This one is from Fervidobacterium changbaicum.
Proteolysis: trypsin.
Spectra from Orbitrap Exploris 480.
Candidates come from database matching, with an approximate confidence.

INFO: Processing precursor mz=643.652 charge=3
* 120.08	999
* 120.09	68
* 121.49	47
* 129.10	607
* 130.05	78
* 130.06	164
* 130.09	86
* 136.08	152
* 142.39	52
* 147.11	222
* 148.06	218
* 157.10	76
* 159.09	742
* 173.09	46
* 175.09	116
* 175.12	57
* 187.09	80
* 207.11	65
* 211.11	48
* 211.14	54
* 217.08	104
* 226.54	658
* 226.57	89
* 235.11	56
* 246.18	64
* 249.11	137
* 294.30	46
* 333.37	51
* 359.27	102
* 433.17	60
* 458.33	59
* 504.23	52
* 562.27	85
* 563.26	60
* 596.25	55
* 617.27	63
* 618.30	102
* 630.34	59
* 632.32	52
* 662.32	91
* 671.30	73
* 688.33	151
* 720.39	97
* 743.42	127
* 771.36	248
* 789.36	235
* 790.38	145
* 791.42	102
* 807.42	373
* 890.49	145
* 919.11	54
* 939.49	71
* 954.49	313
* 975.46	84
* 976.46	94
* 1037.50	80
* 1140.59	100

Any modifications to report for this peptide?
Yes, specifically oxidation on M13.

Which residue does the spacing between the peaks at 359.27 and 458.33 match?
Taking the difference yields 99.06, in agreement with valine (V), residue mass 99.07.

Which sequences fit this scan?
KTSEGNATWFSDM[Oxidation]VLVK
How sure: very strong

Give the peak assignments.
Imm-F = 120.08, Imm-W = 159.09, y1-H2O = 129.10, y7 = 807.42, y8 = 954.49, b8-H2O = 771.36, b8 = 789.36, y1 = 147.11, b7 = 688.33, y8-CH4SO = 890.49, internal SE = 217.08, y3 = 359.27, y9 = 1140.59, y6 = 720.39, b9 isotope = 976.46, y1-NH3 = 130.09, b9 = 975.46, b7-NH3 = 671.30, internal FS-CO = 207.11, y2 = 246.18, y4 = 458.33, internal FS = 235.11, internal AT = 173.09

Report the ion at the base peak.
The ion Imm-F accounts for m/z 120.08: the immonium ion of phenylalanine.